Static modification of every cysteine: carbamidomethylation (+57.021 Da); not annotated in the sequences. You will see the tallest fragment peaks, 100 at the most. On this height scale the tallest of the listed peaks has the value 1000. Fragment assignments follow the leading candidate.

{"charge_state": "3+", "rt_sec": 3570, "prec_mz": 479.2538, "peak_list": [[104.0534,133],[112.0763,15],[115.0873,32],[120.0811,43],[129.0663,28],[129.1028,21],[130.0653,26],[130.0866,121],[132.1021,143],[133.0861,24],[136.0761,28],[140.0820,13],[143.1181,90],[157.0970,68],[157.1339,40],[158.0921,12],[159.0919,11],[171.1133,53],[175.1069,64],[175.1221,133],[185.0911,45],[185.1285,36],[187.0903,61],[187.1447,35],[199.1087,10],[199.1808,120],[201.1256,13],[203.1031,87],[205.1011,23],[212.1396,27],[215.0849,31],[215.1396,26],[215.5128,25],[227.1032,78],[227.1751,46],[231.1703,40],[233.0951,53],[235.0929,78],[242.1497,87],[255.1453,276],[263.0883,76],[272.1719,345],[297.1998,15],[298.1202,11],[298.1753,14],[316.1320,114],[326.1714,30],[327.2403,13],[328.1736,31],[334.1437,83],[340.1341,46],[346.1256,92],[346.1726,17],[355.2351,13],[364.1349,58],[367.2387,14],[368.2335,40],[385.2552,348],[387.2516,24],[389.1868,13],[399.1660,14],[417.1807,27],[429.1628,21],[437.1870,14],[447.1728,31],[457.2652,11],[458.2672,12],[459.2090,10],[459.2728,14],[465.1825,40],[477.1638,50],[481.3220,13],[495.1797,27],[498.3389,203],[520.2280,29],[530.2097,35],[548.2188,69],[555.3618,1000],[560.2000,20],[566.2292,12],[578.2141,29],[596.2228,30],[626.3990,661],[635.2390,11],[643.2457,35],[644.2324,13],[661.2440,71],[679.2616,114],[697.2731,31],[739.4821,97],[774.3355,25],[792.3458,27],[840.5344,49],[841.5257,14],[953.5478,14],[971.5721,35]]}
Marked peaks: 175.1221 y1 +R, 272.1719 y2 +P, 385.2552 y3 +L, 498.3389 y4 +L, 555.3618 y5 +G, 626.3990 y6 +A, 739.4821 y7 +L, 840.5344 y8 +T, 971.5721 y9 +M, 203.1031 b2 +TT, 334.1437 b3 +M, 465.1825 b4 +M, 596.2228 b5 +M, 697.2731 b6 +T, 158.0921 y1-NH3, 255.1453 y2-NH3, 368.2335 y3-NH3, 185.0911 b2-H2O, 316.1320 b3-H2O, 447.1728 b4-H2O, 578.2141 b5-H2O, 679.2616 b6-H2O, 792.3458 b7-H2O, 175.1069 a2, 437.1870 a4, 129.0663 int. AG, 143.1181 int. GL-CO, 157.1339 int. LA-CO, 171.1133 int. GL, 185.1285 int. LA, 187.1447 int. TL-CO, 199.1808 int. LL-CO, 205.1011 int. TM-CO, 215.0849 int. TM-H2O, 215.1396 int. TL, 227.1751 int. LL, 233.0951 int. TM, 235.0929 int. MM-CO, 242.1497 int. LAG, 263.0883 int. MM, 346.1256 int. TMM-H2O, 355.2351 int. LAGL, 364.1349 int. TMM, 495.1797 int. TMMM, 104.0534 M immonium
Putative peptide: TTMMMTLAGLLPR
Reliability: 99%
PTMs: none; Calculated monoisotopic mass: 1434.7397 Da; Precursor mass error: -0.1 ppm; Explained intensity: 77%; Backbone bonds with an ion: 11 of 12; Protein's organism: Frankia alni; Observed mass: 1434.740 Da

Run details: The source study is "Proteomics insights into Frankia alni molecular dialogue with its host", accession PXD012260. Source species: Frankia alni ACN14a. The sample: strain: ACN14a. The digesting enzyme was trypsin. Spectra from Q Exactive.